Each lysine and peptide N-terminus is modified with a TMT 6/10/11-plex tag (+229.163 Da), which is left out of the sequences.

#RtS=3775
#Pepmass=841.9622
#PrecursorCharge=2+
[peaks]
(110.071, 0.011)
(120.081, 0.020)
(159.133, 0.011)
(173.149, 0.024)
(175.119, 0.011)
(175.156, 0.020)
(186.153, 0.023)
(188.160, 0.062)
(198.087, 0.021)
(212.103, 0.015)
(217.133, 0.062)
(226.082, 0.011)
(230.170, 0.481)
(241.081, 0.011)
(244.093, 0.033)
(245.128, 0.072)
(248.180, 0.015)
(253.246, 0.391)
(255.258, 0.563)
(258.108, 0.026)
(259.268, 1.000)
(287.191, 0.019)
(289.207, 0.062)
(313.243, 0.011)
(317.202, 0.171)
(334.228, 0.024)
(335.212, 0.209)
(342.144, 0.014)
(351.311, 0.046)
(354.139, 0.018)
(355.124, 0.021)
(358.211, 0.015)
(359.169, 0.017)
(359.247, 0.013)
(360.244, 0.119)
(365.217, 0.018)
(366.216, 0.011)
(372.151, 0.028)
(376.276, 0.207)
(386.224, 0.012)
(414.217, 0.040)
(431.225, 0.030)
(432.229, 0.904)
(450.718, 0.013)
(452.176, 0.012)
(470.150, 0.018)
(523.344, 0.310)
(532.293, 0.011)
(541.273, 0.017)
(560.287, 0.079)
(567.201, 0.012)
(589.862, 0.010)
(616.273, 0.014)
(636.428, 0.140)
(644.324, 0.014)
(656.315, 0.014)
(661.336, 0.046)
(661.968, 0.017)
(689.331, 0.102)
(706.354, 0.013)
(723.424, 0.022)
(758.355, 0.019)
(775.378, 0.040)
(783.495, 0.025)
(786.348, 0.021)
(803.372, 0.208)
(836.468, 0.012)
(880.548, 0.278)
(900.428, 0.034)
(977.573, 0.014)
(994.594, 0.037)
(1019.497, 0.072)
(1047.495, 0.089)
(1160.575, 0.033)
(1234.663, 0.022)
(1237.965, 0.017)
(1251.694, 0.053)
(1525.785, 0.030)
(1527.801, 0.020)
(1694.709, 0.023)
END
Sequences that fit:
1. SDQENPFIFK (99%)
Modified residues: only the fixed ones
Formula: C72[13C]8H121N15[15N]2O22
Calculated mass: 1681.9081 Da
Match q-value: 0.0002
Precursor neutral mass: 1681.910 Da
Stretches of unproven order: none
Peak assignments: {"immonium F": 120.08, "internal-NP": 212.10, "internal-PF-CO": 217.13, "whole tag": 230.17, "internal-DQ": 244.09, "internal-PF": 245.13, "internal-QE": 258.11, "a1+": 289.21, "b1+": 317.20, "internal-QEN-H2O": 354.14, "internal-PFI": 358.21, "internal-NPF": 359.17, "y1-NH3+": 359.25, "internal-QEN": 372.15, "y1+": 376.28, "b2-H2O+": 414.22, "b2+": 432.23, "y2+": 523.34, "a3+": 532.29, "b3+": 560.29, "y3+": 636.43, "a4+": 661.34, "b4+": 689.33, "a5+": 775.38, "y4+": 783.50, "b5-NH3+": 786.35, "b5+": 803.37, "y5+": 880.55, "b6+": 900.43, "y6-NH3+": 977.57, "y6+": 994.59, "a7+": 1019.50, "b7+": 1047.50, "b8+": 1160.58, "y8-NH3+": 1234.66, "y8+": 1251.69}

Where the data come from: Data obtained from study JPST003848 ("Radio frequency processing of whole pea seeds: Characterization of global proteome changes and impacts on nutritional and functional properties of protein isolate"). The sample material stems from Lathyrus oleraceus subsp. oleraceus. Experimental condition: material: seed protein isolate. Digestion of the proteins employed trypsin. Spectra were acquired on Q Exactive.